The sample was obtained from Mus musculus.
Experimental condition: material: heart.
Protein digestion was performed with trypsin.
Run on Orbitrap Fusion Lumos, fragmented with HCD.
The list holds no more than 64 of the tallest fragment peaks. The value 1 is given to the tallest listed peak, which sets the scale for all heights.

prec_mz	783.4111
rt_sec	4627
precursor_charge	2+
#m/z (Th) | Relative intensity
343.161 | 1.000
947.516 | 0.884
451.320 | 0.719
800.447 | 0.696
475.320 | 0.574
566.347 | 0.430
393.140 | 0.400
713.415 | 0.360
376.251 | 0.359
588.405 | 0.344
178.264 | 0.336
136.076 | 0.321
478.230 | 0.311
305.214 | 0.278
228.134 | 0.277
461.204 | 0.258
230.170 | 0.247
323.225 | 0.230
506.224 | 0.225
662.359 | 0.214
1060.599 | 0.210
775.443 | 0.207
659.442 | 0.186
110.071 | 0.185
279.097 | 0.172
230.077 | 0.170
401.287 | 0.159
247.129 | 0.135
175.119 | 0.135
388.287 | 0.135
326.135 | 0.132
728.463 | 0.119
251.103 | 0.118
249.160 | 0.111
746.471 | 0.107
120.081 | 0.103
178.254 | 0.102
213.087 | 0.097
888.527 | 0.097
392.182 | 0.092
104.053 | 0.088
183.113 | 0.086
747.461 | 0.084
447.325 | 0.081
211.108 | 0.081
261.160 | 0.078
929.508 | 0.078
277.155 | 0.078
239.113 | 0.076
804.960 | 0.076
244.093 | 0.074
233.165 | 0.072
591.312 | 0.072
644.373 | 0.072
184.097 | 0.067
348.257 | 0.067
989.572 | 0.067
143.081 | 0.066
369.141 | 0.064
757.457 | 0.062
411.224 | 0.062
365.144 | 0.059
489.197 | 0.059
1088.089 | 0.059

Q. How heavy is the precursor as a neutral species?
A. Take the m/z, subtract 1.00728, multiply what remains by 2, and you get 1564.808 Da.

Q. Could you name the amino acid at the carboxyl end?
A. Lysine, written K.

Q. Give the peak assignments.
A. {"immonium F": 120.08, "immonium Y": 136.08, "b2-NH3": 211.11, "b2": 228.13, "int(ND)": 230.08, "int(IF-CO)": 233.17, "int(YI-CO)": 249.16, "int(DY-CO)": 251.10, "int(IF)": 261.16, "int(YI)": 277.16, "int(DY)": 279.10, "whole tag": 305.21, "b3-NH3": 326.14, "b3": 343.16, "int(DYI)": 392.18, "int(NDY)": 393.14, "y1": 451.32, "a4": 478.23, "b4-NH3": 489.20, "b4": 506.22, "y2": 566.35, "y3": 713.42, "y4": 800.45, "y5-H2O": 929.51, "y5": 947.52, "y6": 1060.60}

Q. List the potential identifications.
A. LNDYIFSFDK[TMTpro] (99%)

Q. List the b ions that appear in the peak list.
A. b2, b3 and b4.

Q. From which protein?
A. Arginine--tRNA ligase, cytoplasmic (Rars1, Q9D0I9), residues 513 to 522.

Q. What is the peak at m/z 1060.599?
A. m/z 1060.599 is due to y6, that is, the last 6 residues (IFSFDK), charge 1+.